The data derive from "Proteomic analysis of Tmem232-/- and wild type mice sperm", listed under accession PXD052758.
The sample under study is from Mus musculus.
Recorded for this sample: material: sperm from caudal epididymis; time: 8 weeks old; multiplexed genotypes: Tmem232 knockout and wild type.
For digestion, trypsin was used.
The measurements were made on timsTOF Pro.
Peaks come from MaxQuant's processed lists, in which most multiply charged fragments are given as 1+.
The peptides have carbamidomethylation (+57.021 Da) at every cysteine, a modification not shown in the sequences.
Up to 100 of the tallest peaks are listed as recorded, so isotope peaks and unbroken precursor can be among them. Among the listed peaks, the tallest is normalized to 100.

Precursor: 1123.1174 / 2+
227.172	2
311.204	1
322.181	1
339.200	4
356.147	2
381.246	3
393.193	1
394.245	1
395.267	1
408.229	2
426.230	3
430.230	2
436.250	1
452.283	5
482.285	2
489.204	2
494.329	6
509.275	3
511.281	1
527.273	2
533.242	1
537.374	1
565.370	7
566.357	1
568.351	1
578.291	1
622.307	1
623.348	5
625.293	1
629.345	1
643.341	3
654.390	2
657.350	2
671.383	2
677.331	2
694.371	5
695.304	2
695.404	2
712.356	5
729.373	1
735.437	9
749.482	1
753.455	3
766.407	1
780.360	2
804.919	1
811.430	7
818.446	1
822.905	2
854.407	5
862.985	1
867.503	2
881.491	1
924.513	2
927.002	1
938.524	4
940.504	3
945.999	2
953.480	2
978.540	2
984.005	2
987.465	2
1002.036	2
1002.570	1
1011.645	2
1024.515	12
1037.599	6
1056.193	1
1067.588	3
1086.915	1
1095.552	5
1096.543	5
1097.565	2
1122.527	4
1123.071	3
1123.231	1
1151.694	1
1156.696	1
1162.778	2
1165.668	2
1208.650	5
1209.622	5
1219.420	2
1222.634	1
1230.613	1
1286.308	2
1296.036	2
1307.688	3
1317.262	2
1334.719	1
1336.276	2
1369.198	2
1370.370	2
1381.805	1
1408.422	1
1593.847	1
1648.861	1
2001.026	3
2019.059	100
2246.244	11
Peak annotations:
- y(5), 623.348
- y(6), 694.371
- y(7), 854.407
- y(8), 953.480
- y(9), 1024.515
- y(10), 1095.552
- y(11), 1208.650
- y(12), 1307.688
- y(15), 1593.847
- y(20), 2019.059
- b(2), 227.172
- b(4), 395.267
- b(5), 494.329
- b(6), 565.370
- b(8), 753.455
- b(9), 867.503
- b(10), 938.524
- b(11), 1037.599
- y(20)-H2O, 2001.026
- b(8)-H2O, 735.437
- a(6), 537.374
Candidates, best first:
1) IIPAVASTNAVIAAVCATEVFK | high
PTMs: only the fixed ones
Molecular formula: C101H169N25O30S
Precursor mass error: +0.6 ppm
Intensity explained: 53%
Bond coverage: 15 of 21
Protein's organism: Mus musculus